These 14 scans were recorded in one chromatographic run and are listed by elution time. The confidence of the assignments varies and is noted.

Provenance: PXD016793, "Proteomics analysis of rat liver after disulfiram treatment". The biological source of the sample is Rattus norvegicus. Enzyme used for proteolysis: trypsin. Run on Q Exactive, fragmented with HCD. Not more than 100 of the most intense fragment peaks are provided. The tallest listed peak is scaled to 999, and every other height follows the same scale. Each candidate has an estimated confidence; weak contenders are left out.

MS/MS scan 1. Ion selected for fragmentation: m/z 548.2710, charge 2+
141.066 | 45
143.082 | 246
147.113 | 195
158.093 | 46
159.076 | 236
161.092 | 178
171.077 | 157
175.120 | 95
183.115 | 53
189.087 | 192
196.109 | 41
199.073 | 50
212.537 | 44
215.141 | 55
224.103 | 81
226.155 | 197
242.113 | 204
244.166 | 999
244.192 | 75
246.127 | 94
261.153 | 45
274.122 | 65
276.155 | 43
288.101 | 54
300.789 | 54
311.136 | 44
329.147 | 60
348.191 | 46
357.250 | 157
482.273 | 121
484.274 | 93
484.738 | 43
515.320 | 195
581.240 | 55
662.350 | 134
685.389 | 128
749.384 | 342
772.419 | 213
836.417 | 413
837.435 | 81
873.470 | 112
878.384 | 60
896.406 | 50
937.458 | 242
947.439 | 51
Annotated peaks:
mz,ion
244.166,y2
836.417,y8
749.384,y7
937.458,y9
159.076,b2
772.419,y8-CH4SO
242.113,b3-H2O
226.155,y2-H2O
515.320,y5
147.113,y1
189.087,int. ST
161.092,int. ST-CO
357.250,y3
171.077,int. ST-H2O
662.350,y6
685.389,y7-CH4SO
873.470,y9-CH4SO
329.147,b4-H2O
215.141,int. TL
141.066,b2-H2O
Proposed sequence: ASTSSM[+15.9949]GTLPK - 0.99
Intensity explained: 72% | Measured neutral mass: 1094.527 Da | Order taken from the database: A1-S2, G7-T8

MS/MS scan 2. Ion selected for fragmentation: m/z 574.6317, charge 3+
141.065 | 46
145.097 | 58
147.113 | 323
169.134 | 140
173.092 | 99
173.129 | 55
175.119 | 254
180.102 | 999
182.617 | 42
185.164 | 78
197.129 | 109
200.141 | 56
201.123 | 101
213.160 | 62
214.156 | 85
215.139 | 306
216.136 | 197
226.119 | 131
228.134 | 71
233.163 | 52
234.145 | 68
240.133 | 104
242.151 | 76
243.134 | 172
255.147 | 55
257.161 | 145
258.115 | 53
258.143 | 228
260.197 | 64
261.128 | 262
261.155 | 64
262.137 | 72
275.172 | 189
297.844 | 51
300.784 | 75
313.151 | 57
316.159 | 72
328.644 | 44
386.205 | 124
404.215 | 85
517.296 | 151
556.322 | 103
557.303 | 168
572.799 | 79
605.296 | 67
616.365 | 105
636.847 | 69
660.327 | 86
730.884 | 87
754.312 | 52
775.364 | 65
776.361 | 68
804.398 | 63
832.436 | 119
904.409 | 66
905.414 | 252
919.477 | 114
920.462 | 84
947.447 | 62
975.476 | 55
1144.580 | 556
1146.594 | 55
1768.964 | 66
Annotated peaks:
mz,ion
1144.580,y10
147.113,y1
261.128,b2
258.143,y2-NH3
275.172,y2
517.296,y4
257.161,y2-H2O
386.205,y3-H2O
832.436,y7
919.477,y8
197.129,b2-CH4SO
616.365,y5
730.884,y13^2+
404.215,y3
572.799,y10^2+
636.847,y11^2+
804.398,y14^2+
313.151,int. PQS
Proposed sequence: LM[+15.9949]TSKPQSSEVLEQK via the M+1 peak - 0.99
Intensity explained: 36% | Measured neutral mass: 1720.873 Da (M+1 peak) | Order taken from the database: T3-S4, P6-Q7, S9-E10

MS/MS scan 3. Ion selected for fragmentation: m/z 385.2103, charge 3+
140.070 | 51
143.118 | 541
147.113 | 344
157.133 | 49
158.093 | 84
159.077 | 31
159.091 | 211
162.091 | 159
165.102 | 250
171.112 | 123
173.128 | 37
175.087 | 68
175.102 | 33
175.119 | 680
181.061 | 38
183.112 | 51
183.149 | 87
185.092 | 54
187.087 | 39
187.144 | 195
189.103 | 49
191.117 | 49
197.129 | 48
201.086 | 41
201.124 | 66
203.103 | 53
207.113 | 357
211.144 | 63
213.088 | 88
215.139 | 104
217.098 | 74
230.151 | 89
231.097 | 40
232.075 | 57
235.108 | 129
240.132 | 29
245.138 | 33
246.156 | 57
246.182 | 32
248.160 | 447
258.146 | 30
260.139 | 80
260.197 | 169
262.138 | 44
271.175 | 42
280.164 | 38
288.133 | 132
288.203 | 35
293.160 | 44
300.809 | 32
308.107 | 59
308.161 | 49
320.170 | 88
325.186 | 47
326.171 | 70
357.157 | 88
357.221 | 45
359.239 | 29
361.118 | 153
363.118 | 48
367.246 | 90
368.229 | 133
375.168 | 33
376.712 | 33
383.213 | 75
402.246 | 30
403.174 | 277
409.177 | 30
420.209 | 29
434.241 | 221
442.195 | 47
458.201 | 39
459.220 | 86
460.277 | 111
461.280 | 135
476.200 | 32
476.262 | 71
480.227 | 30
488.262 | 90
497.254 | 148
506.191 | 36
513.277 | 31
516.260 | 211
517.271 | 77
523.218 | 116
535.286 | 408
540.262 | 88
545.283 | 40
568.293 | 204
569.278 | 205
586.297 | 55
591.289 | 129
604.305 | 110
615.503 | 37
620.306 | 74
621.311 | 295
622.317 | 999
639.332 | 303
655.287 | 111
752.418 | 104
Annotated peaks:
mz,ion
175.119,y1
143.118,a2
639.332,y6
568.293,y5
497.254,y4
171.112,b2
752.418,y7
320.170,y6^2+
158.093,y1-NH3
383.213,y3
246.156,y2
376.712,y7^2+
480.227,y4-NH3
Proposed sequence: GLETLAANHAR via the M+1 peak - 0.99
Intensity explained: 21% | Measured neutral mass: 1152.609 Da (M+1 peak) | Order taken from the database: G1-L2, E3-T4

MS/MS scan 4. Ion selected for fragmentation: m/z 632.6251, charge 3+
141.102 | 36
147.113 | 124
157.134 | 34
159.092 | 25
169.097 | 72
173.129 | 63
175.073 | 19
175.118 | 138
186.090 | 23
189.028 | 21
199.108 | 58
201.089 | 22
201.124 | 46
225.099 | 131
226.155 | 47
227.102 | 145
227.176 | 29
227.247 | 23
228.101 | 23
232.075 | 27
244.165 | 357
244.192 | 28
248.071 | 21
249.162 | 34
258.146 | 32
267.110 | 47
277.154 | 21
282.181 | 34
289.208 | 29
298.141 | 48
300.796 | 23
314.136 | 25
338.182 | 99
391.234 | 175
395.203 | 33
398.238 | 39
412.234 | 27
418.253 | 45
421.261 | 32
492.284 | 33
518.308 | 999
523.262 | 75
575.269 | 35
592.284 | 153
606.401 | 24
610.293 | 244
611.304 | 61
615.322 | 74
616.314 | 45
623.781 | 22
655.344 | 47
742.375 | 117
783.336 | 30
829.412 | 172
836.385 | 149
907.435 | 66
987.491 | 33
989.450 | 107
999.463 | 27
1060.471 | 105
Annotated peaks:
mz,ion
244.165,y2
610.293,b6
391.234,y3
829.412,y7
592.284,b6-H2O
836.385,b8
227.102,int. PE
225.099,b2
147.113,y1
742.375,y6
989.450,y8
1060.471,y9
338.182,b3
523.262,b5
907.435,b9
199.108,int. PE-CO
298.141,int. PEA
655.344,y5
226.155,y2-H2O
395.203,b4
492.284,y4
232.075,int. AC[+57.0215]
314.136,int. SPE
201.089,int. EA
248.071,int. C[+57.0215]S
175.073,int. SS
Proposed sequence: SHLGQSPEAC[+57.0215]SSYTFPK - 0.99
Intensity explained: 53% | Measured neutral mass: 1894.853 Da | Order taken from the database: S1-H2, P7-E8

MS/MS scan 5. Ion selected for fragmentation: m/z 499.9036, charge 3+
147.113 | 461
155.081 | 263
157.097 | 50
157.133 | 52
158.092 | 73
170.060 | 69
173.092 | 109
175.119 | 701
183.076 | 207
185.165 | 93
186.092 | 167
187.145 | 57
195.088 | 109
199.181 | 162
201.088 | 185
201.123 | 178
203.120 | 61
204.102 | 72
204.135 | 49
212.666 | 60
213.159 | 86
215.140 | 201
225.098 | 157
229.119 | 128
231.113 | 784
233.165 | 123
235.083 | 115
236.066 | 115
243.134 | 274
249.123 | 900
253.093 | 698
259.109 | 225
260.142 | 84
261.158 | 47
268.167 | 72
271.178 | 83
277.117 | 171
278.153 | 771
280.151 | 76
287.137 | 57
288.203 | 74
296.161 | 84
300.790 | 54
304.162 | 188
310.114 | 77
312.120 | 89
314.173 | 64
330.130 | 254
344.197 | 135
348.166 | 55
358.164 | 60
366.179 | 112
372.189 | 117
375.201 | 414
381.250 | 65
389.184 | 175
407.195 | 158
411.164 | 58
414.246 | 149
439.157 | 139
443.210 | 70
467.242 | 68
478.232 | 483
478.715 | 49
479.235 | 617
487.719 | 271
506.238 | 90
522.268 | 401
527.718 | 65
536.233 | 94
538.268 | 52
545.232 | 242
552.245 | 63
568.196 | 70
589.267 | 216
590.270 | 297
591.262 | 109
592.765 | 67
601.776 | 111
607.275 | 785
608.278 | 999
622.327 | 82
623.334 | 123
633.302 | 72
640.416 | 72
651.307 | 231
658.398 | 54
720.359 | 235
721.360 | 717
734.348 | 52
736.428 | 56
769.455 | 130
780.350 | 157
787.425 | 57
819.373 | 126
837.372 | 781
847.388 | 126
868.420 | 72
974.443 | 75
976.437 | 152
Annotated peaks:
mz,ion
837.372,y7
278.153,b3-H2O
175.119,y1
375.201,y3
522.268,y4
487.719,y8^2+
155.081,a2
545.232,y9^2+
651.307,y5
183.076,b2
304.162,y2
780.350,y6
976.437,b9
439.157,int. DHGE
847.388,b8
819.373,y7-H2O
366.179,int. IDH
601.776,y10^2+
536.233,y9-H2O^2+
296.161,b3
310.114,int. DHG
974.443,y8
158.092,y1-NH3
633.302,y5-H2O
268.167,a3
592.765,y10-H2O^2+
287.137,y2-NH3
478.715,y8-H2O^2+
Proposed sequence: [-18.0106]-EALIDHGEEFAER - 0.45; alternatively something else - 0.55
Measured neutral mass: 1496.689 Da

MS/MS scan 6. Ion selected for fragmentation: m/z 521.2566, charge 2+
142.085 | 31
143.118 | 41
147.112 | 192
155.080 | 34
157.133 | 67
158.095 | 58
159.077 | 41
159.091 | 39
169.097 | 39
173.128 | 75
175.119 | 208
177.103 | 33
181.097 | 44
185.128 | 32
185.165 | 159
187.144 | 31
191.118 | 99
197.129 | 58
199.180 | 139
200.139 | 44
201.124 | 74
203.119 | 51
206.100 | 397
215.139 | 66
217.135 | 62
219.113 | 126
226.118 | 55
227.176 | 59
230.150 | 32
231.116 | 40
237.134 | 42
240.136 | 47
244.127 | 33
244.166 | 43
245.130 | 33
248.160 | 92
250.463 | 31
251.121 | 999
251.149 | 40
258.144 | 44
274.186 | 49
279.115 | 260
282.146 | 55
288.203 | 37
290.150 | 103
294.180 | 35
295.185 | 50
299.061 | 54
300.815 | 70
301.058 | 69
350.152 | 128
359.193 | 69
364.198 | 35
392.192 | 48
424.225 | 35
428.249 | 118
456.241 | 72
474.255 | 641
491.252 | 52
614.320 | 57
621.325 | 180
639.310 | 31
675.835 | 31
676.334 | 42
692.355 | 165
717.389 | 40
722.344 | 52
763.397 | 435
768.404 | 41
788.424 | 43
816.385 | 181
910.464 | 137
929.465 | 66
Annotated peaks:
mz,ion
251.121,a2
474.255,y4
763.397,y7
279.115,b2
147.112,y1
621.325,y5
692.355,y6
910.464,y8
350.152,b3
219.113,int. FA
290.150,int. FAA
191.118,int. FA-CO
248.160,y2
456.241,y4-H2O
359.193,y3-H2O
217.135,int. FP-CO
245.130,int. FP
230.150,y2-H2O
Proposed sequence: MFAAFPT[+27.9949]TK - 0.80; alternatively MFAAFPTT[+27.9949]K - 0.05
The doubt is over which residue is modified.
Measured neutral mass: 1040.499 Da

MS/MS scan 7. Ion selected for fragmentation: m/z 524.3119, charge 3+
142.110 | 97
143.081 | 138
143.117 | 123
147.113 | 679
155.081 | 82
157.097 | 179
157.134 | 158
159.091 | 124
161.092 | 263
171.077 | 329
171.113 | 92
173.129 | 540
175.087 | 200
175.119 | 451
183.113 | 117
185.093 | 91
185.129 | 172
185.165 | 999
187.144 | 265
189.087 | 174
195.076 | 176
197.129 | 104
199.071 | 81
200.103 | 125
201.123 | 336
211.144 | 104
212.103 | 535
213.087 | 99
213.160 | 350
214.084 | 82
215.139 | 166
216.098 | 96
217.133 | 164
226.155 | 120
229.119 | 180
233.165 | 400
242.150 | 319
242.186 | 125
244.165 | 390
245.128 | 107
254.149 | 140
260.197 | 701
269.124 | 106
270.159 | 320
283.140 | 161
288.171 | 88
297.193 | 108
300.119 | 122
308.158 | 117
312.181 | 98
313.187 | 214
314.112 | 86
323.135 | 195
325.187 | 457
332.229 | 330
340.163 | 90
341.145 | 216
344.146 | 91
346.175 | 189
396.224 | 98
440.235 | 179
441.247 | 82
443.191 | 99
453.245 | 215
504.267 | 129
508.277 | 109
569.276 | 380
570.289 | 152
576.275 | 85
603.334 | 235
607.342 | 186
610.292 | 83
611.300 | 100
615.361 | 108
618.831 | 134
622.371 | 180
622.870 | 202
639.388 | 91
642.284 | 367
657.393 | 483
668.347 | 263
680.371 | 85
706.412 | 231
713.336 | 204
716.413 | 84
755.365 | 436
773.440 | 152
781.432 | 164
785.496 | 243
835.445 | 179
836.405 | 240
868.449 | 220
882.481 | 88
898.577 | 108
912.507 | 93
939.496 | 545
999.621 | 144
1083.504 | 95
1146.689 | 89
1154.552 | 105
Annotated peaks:
mz,ion
185.165,a2
147.113,y1
657.393,y5
213.160,b2
332.229,y2
785.496,y6
622.870,y10^2+ M+1
622.371,y10^2+
999.621,y8
898.577,y7
639.388,y5-H2O
1146.689,y9
Proposed sequence: VLDPFTIKPLDK[+57.0215]K - 0.75; alternatively something else - 0.25
Measured neutral mass: 1569.914 Da

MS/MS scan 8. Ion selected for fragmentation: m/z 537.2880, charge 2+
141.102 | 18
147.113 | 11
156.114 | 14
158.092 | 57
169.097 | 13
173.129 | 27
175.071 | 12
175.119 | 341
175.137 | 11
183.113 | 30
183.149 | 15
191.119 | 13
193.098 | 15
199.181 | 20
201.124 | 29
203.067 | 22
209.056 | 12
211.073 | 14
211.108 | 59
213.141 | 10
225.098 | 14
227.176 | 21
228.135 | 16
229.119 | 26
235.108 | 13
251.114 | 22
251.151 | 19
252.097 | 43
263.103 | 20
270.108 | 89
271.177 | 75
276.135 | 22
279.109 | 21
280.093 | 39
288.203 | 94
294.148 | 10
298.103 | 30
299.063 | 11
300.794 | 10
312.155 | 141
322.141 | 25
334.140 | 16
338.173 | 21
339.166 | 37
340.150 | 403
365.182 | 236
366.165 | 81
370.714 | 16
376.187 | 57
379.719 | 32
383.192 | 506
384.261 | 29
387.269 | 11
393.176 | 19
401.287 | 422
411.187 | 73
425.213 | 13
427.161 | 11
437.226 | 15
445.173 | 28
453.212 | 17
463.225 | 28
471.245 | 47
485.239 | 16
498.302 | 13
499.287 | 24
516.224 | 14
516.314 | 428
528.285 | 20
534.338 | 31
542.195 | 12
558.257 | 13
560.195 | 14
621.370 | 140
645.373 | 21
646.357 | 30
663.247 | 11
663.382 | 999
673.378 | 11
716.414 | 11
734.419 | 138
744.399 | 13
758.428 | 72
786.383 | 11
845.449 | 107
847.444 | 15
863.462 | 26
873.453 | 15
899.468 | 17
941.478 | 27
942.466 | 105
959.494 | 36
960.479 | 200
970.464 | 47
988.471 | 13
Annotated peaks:
mz,ion
663.382,y5
383.192,a4
516.314,y4
401.287,y3
340.150,b3
175.119,y1
960.479,y8
312.155,a3
734.419,y6
845.449,y7-H2O
942.466,y8-H2O
288.203,y2
271.177,y2-NH3
411.187,b4
211.108,b2
376.187,int. FDL
158.092,y1-NH3
280.093,int. N[-17.0265]EA-H2O
183.113,a2
646.357,y5-NH3
298.103,int. N[-17.0265]EA
201.124,int. DL-CO
384.261,y3-NH3
445.173,int. N[-17.0265]EAF
863.462,y7
229.119,int. DL
322.141,b3-H2O
499.287,y4-NH3
227.176,int. LL
645.373,y5-H2O
263.103,int. FD
528.285,parent-H2O^2+
199.181,int. LL-CO
393.176,b4-H2O
334.140,int. AFD
193.098,b2-H2O
235.108,int. FD-CO
558.257,b5
498.302,y4-H2O
716.414,y6-H2O
Proposed sequence: IN[-17.0265]EAFDLLR - 0.75; alternatively something else - 0.25
Measured neutral mass: 1072.561 Da

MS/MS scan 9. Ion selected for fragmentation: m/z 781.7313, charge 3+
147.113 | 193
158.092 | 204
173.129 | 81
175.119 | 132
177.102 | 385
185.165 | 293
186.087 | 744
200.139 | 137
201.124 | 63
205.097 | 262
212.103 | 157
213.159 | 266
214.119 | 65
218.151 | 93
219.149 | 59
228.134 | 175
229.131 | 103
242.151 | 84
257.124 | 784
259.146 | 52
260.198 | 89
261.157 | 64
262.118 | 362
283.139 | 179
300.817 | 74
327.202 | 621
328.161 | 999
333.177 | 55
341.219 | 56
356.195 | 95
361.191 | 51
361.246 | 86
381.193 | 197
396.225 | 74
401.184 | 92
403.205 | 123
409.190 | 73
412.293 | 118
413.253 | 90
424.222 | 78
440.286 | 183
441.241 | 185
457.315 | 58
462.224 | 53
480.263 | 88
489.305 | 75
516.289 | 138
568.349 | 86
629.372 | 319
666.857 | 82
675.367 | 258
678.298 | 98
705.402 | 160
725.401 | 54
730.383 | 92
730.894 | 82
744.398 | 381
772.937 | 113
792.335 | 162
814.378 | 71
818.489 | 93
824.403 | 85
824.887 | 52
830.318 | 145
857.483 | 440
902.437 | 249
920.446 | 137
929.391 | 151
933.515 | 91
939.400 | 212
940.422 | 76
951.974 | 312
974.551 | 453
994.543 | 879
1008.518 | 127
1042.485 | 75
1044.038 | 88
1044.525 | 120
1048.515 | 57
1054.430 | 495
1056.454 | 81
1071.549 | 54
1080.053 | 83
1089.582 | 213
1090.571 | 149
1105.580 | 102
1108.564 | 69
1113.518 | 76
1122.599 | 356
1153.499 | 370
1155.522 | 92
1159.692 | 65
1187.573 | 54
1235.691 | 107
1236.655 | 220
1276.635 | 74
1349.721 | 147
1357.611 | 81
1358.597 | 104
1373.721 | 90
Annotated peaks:
mz,ion
328.161,b4
257.124,b3
186.087,b2
974.551,y9
951.974,y17^2+
902.437,y16^2+
1236.655,y11
1089.582,y10
158.092,a2
147.113,y1
441.241,b5
1008.518,y18^2+
229.131,a3
413.253,a5
1373.721,y12
260.198,y2
1044.038,y19^2+
361.246,y3
824.403,y14^2+
489.305,y4
1042.485,b20^2+
341.219,int. AIVG
1071.549,y10-H2O
Proposed sequence: [+57.0215]-AGAAIVGVNC[+57.0215]HFDPSTSLQTIK - 0.70; alternatively something else - 0.30
Measured neutral mass: 2342.172 Da

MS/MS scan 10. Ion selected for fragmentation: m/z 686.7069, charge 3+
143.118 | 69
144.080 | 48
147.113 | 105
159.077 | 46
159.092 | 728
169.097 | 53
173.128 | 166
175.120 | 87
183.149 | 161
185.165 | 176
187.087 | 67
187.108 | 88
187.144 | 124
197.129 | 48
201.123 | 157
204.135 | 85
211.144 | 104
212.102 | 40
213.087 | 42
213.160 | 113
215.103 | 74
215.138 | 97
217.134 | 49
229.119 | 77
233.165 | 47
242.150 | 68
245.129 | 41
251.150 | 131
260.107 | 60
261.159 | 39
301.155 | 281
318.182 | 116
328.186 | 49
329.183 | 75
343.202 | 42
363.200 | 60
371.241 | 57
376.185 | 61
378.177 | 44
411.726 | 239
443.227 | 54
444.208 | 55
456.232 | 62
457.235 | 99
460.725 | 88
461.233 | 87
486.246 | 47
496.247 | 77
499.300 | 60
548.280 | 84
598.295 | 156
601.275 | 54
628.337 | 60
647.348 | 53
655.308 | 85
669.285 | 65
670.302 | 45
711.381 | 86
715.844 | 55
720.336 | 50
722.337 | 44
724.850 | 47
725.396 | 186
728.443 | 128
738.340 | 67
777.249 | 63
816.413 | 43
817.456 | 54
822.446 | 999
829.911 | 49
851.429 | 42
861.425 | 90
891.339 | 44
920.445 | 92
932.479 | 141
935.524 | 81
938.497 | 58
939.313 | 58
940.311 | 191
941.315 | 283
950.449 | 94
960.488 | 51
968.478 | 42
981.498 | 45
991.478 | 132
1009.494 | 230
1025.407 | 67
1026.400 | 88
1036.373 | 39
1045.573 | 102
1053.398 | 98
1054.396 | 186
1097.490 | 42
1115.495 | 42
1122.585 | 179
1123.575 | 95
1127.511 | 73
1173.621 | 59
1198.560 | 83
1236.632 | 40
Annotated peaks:
mz,ion
822.446,y8
411.726,y8^2+
1009.494,b10
725.396,y7
1122.585,b11
991.478,b10-H2O
251.150,b2
920.445,b9-H2O
460.725,b9-H2O^2+
175.120,y1
935.524,y9
496.247,b10-H2O^2+
738.340,b7
628.337,y6
499.300,y5
363.200,y7^2+
720.336,b7-H2O
981.498,a10
851.429,b8
Proposed sequence: LHPDSTSLSALLPPEVGAPR via the M+1 peak - 0.99
Intensity explained: 29% | Measured neutral mass: 2057.099 Da (M+1 peak) | Order taken from the database: L1-H2, P3-S7, S9-A10, V16-P19

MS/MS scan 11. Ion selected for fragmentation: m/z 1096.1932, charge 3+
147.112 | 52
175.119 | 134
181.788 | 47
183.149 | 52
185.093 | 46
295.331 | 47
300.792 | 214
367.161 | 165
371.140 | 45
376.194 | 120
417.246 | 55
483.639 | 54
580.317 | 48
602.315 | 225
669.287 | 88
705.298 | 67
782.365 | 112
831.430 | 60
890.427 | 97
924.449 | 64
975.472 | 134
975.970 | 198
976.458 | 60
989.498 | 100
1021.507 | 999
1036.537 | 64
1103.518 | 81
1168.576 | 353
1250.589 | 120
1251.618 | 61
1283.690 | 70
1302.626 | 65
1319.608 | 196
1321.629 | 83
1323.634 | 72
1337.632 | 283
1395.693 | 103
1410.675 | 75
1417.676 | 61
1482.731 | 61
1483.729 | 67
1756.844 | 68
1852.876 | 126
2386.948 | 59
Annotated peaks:
mz,ion
1021.507,y8
1168.576,y9
1337.632,b10
975.970,y17^2+ M+1
1319.608,b10-H2O
367.161,int. PPGD
975.472,y17^2+
175.119,y1
1852.876,y16
1250.589,b9
1395.693,y11
989.498,b7
890.427,b6
1103.518,b8
705.298,b5
1483.729,y12 M+1
924.449,y7
1417.676,b11-NH3
1482.731,y12
417.246,y3
580.317,y4
185.093,int. SP
Proposed sequence: EQFYHK[+57.0215]VNFSPPGDTSNLFPGTWYLER - 0.65; alternatively EQFYH[+57.0215]KVNFSPPGDTSNLFPGTWYLER - 0.05; alternatively something else - 0.30
The doubt is over which residue is modified.
Measured neutral mass: 3285.558 Da

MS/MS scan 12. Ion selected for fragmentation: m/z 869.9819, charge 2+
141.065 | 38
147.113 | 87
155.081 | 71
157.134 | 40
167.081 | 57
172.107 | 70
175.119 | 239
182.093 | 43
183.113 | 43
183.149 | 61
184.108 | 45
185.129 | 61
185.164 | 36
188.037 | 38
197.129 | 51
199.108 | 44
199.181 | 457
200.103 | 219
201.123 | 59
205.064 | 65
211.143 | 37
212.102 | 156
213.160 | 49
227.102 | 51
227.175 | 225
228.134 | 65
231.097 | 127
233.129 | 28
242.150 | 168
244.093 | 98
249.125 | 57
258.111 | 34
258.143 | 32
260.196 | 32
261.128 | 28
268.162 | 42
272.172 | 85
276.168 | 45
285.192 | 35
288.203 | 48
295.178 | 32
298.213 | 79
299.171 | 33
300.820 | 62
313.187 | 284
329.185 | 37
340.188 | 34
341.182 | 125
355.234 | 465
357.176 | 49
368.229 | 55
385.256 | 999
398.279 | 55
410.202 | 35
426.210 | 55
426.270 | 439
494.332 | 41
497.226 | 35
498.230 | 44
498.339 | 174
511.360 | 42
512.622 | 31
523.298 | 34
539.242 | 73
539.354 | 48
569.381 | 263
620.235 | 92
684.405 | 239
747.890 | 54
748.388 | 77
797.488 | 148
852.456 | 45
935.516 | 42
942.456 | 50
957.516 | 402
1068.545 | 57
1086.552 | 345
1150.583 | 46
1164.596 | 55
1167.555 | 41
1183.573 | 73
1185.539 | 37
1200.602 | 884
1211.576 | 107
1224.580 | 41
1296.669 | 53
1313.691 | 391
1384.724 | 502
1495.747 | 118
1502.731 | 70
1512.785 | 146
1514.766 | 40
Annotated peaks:
mz,ion
385.256,y3
1200.602,y10
1384.724,y12
355.234,b3
199.181,a2
426.270,b4
957.516,y8
1313.691,y11
1086.552,y9
313.187,int. IQA
569.381,y5
175.119,y1
684.405,y6
227.175,b2
200.103,int. QA
498.339,y4
242.150,int. IQ
797.488,y7
1512.785,y13
1495.747,y13-NH3
244.093,int. NE
272.172,y2
298.213,int. ALL
748.388,y13-NH3^2+
1183.573,y10-NH3
172.107,int. QA-CO
228.134,int. LN
183.149,int. LP-CO
185.129,int. AL
1068.545,y9-H2O
368.229,y3-NH3
398.279,a4
747.890,y13-H2O^2+
1296.669,y11-NH3
357.176,int. LNE
539.354,b5
511.360,a5
1224.580,b11-NH3
157.134,int. AL-CO
211.143,int. LP
299.171,int. ALN
Proposed sequence: IIQALNEC[+57.0215]LDALLPR - 0.75; alternatively something else - 0.25
Measured neutral mass: 1737.949 Da

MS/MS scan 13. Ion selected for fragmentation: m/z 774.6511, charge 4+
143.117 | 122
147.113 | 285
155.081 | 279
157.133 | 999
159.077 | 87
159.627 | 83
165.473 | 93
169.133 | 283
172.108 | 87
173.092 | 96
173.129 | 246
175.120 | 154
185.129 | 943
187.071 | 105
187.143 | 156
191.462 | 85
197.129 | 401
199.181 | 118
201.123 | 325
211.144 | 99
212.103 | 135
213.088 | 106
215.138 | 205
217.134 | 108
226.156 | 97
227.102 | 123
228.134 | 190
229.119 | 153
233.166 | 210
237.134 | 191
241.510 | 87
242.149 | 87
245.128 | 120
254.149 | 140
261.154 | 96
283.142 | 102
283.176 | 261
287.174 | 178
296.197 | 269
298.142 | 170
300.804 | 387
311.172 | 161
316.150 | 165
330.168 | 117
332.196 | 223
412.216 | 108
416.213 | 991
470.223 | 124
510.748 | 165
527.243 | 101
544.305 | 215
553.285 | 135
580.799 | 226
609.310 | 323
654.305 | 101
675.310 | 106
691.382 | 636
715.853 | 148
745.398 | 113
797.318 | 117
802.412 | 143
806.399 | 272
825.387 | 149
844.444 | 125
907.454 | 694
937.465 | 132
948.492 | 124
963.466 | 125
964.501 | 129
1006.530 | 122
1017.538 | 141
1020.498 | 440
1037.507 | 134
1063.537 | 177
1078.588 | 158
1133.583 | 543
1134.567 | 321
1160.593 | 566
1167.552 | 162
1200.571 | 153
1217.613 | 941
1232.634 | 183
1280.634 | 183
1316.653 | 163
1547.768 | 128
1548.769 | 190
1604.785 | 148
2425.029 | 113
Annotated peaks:
mz,ion
157.133,a2
416.213,y4
185.129,b2
1217.613,y12
907.454,y8
691.382,y6
1160.593,y11
609.310,y12^2+
147.113,y1
806.399,y7
296.197,int. PVV
283.176,int. KPG
580.799,y11^2+
332.196,b3
544.305,y5
1063.537,y10
298.142,int. VES-H2O
316.150,int. VES
311.172,int. VGPG
254.149,int. VGP
212.103,int. GPG
470.223,int. PGVTN[+0.9840]
1006.530,y9
242.149,int. AGI
Proposed sequence: ALFPVVLGHEC[+57.0215]AGIVESVGPGVTN[+0.9840]FKPGDK - 0.90
Intensity explained: 47% | Measured neutral mass: 3094.575 Da | Order taken from the database: A1-L2, P4-V18, P27-D29

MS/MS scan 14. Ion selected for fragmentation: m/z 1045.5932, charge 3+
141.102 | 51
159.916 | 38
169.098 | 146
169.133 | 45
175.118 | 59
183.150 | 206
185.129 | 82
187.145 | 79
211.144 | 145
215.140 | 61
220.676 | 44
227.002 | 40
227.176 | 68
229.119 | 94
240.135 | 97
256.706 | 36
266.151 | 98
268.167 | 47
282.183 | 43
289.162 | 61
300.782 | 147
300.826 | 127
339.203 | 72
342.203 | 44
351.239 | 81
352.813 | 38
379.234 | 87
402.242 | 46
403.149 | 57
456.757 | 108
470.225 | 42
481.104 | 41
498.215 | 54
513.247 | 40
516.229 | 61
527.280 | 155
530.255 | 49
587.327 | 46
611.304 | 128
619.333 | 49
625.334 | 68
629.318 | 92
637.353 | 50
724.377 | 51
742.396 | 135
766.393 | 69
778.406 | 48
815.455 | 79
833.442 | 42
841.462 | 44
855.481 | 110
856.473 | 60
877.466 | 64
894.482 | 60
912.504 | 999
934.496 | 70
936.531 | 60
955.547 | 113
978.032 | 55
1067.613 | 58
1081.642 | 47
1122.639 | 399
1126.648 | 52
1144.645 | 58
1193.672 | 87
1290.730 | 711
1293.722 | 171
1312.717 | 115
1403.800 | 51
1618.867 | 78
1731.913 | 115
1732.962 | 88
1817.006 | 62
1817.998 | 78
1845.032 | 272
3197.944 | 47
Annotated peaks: nothing assigned
Proposed sequence: no reliable match
Measured neutral mass: 3133.758 Da